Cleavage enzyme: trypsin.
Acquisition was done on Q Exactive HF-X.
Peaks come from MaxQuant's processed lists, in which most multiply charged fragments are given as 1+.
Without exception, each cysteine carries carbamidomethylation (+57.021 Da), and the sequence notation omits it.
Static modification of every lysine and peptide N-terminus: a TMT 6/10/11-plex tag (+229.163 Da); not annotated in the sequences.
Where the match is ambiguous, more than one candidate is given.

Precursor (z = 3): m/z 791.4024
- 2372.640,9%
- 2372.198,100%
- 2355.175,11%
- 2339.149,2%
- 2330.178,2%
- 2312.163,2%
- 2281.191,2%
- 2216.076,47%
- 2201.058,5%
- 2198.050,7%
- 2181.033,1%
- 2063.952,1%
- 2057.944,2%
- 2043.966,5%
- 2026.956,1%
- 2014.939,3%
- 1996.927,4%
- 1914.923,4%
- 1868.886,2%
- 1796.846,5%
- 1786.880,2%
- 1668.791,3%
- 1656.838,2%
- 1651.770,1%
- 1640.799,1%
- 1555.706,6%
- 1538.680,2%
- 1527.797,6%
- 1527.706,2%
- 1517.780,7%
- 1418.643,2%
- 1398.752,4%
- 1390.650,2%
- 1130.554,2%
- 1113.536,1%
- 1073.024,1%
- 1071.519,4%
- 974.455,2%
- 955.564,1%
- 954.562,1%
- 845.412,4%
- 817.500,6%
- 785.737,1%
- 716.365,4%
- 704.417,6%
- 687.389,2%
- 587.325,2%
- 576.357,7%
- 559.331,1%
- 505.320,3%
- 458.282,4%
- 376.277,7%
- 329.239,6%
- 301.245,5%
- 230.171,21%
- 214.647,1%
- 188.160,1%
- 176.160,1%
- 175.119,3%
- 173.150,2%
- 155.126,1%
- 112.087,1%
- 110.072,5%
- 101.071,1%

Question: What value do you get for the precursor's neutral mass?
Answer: Subtract 1.00728 from the m/z and multiply the result by 3: 2371.185 Da.

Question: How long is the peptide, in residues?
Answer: Number of residues: 15.

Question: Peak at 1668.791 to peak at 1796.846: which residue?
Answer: The interval measures 128.055 and matches glutamine (Q), residue mass 128.059.

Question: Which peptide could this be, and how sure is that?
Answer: VEEEEERCQHLQAEK
Conf.: very strong

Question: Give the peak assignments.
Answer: [(2372.198, "precursor"), (230.171, "whole tag"), (376.277, "y1"), (576.357, "y3"), (1527.797, "y10"), (704.417, "y4"), (817.500, "y5"), (1555.706, "b10"), (329.239, "b1"), (110.072, "immonium H"), (301.245, "a1"), (2043.966, "y14"), (1796.846, "b12"), (845.412, "b5"), (458.282, "b2"), (1398.752, "y9"), (716.365, "b4"), (1996.927, "b14"), (1914.923, "y13"), (505.320, "y2"), (1668.791, "b11"), (1538.680, "b10-17"), (1527.706, "a10"), (1656.838, "y11"), (587.325, "b3"), (1418.643, "b9"), (1130.554, "b7"), (1390.650, "a9"), (974.455, "b6"), (687.389, "y4-17"), (1651.770, "b11-17"), (1640.799, "a11"), (955.564, "y6 M+1"), (559.331, "a3"), (1113.536, "b7-17"), (954.562, "y6"), (112.087, "immonium R-17"), (2026.956, "y14-17"), (101.071, "immonium Q")]

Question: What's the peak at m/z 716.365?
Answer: Ion b4 is the peak at m/z 716.365: the first 4 residues (VEEE), charge 1+.

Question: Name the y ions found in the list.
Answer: y1, y2, y3, y4, y5, y6, y9, y10, y11, y13 and y14.